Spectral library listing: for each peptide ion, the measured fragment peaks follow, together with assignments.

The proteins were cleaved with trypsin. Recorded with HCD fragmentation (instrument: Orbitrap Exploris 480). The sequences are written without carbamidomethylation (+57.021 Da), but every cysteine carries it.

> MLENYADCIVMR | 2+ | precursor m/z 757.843
1328.6530 , 108
1288.5797 , 209
1270.5565 , 352 = y10
1253.5315 , 132 = y10-NH3
1252.5420 , 64 = y10-H2O
1165.5917 , 169
1141.5105 , 350 = y9
1112.5858 , 119
1047.4369 , 180
1037.5314 , 108
1027.4683 , 286 = y8
1005.5342 , 89
944.4938 , 69
911.4851 , 63
908.4888 , 81
864.4064 , 608 = y7
821.3414 , 191
819.4752 , 68
816.4381 , 68
793.3665 , 346 = y6
742.3548 , 78
680.3741 , 72
679.3563 , 145
678.3422 , 350 = y5
630.3580 , 71
476.2653 , 301
405.2277 , 118 = y3
374.1744 , 82 = b3
306.1588 , 117 = y2
245.1316 , 318 = b2
244.0924 , 94 = int EN
243.1331 , 85 = int LE
227.1025 , 157
221.0917 , 61
217.1367 , 1000 = a2
175.1189 , 360 = y1
172.1154 , 272
159.1130 , 176
136.0758 , 729 = imm(Y)
129.1020 , 69
Certainty: firm, 99%

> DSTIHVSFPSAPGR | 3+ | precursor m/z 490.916
887.4315 , 100 = b8
869.4122 , 210 = b8-H2O
818.4212 , 112 = y8
766.3994 , 124
765.3892 , 84
740.3572 , 266 = b7
722.3456 , 271 = b7-H2O
653.3248 , 229 = b6
625.3289 , 76 = a6
617.3618 , 87
584.3149 , 756 = y6
566.3009 , 206 = y6-H2O
554.2549 , 298 = b5
526.2623 , 75 = a5
497.2439 , 157
488.2580 , 158
487.2623 , 969 = y5
400.2302 , 379 = y4
352.1997 , 77 = int TIH
329.1927 , 646 = y3
324.1677 , 73 = int HVS
312.1662 , 305 = y3-NH3
306.1559 , 82 = int HVS-H2O
292.6609 , 592 = y6(2+)
286.1049 , 83 = b3-H2O
237.1351 , 171 = int HV
232.1402 , 65 = y2
228.9940 , 68
209.1409 , 78 = int HV-CO
203.0662 , 92 = b2
187.1451 , 226
185.0929 , 92 = int PS
175.1193 , 301 = y1
175.0715 , 215 = a2
173.1291 , 68
167.0827 , 99 = int PS-H2O
165.1002 , 186 = y3(2+)
157.0971 , 92 = int PS-CO
130.0503 , 70
120.0807 , 1000 = imm(F)
Certainty: firm, 99%